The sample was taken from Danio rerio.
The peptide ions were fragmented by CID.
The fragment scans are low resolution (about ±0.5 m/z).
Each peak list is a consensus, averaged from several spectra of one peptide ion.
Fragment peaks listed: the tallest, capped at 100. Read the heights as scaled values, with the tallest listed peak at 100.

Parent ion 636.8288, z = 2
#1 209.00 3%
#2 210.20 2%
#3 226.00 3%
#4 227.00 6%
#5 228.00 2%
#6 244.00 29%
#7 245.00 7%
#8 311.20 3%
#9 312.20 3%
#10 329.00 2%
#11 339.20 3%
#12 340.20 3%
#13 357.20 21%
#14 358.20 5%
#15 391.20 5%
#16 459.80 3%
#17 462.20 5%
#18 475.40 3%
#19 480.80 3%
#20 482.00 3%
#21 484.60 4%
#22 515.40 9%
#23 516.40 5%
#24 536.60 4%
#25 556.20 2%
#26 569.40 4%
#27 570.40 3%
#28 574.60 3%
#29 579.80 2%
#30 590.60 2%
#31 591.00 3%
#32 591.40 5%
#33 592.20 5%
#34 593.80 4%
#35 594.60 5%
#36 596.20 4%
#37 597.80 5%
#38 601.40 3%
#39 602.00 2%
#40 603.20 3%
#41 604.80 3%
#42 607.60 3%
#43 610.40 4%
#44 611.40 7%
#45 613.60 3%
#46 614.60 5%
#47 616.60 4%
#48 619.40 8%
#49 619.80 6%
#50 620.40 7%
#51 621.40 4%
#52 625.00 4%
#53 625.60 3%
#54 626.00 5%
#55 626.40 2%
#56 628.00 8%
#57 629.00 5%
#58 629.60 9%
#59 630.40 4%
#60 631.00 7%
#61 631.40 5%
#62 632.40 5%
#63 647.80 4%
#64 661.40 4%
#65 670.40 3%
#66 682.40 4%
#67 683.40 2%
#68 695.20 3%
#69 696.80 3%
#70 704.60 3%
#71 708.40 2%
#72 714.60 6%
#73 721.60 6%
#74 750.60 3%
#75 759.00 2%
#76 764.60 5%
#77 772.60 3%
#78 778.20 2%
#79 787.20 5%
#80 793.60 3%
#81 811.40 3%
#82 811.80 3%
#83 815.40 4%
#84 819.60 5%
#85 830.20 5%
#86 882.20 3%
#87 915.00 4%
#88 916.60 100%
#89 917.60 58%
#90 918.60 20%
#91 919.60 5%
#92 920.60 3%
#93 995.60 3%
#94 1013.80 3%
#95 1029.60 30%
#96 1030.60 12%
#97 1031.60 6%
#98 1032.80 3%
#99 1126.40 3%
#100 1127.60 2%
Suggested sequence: DQLPDIEALMK 0.99
PTMs: none; Calculated monoisotopic mass: 1271.6431 Da; Explained intensity: 49%; Backbone bonds with an ion: 7 of 10; Order taken from the database: D1-Q2, P4-D5, M10-K11
Marked peaks: [(227.00, "b2-NH3+"), (244.00, "b2+"), (339.20, "b3-H2O+"), (357.20, "b3+"), (358.20, "b3+ 13C"), (391.20, "y3+"), (462.20, "y4+"), (515.40, "y9++"), (569.40, "b5+"), (591.40, "y5+"), (628.00, "p-H2O++"), (682.40, "b6+"), (683.40, "b6+ 13C"), (811.40, "b7+"), (916.60, "y8+"), (917.60, "y8+ 13C"), (995.60, "b9+"), (1029.60, "y9+"), (1030.60, "y9+ 13C")]